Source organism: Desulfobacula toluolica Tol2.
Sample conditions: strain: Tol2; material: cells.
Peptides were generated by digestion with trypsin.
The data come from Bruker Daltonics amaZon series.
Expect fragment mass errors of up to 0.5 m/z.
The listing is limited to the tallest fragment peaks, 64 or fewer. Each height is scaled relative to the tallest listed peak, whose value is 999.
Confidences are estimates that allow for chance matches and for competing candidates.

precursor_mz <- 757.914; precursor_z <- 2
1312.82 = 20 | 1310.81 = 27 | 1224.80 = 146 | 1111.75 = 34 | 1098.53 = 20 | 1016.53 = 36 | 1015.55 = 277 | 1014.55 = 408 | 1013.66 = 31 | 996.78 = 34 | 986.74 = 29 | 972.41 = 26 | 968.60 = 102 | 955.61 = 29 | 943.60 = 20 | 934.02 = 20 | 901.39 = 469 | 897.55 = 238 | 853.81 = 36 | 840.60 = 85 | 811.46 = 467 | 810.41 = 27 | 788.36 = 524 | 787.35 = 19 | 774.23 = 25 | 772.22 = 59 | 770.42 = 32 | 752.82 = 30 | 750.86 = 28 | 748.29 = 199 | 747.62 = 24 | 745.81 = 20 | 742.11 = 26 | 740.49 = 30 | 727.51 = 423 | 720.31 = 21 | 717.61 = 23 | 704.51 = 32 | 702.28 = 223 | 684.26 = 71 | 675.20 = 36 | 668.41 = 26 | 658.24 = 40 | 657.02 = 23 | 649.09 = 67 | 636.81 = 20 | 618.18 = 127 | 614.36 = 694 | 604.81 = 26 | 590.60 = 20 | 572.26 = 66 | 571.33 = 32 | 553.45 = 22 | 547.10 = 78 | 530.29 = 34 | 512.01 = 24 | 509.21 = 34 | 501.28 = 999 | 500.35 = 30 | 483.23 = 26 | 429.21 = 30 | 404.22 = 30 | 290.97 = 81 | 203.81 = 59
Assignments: y_3 (290.97), y_4 (404.22), y_5-18 (483.23), y_5 (501.28), b_5-17 (530.29), b_5 (547.10), y_6 (614.36), b_6 (618.18), y_13^2 (649.09), b_7-17 (658.24), b_7 (675.20), y_7 (727.51), b_8-18 (770.42), b_8 (788.36), y_8 (840.60), y_9 (897.55), b_9 (901.39), y_10 (968.60), b_10 (1014.55), b_10 M+1 (1015.55), b_11 (1111.75), b_12 (1224.80)
Candidate: AFAQEAGIIIPISGK
Estimated confidence: 0.99
Share of listed intensity explained: 71% | Bonds covered: 9 of 14 | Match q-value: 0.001 | Protein's organism: Desulfobacula toluolica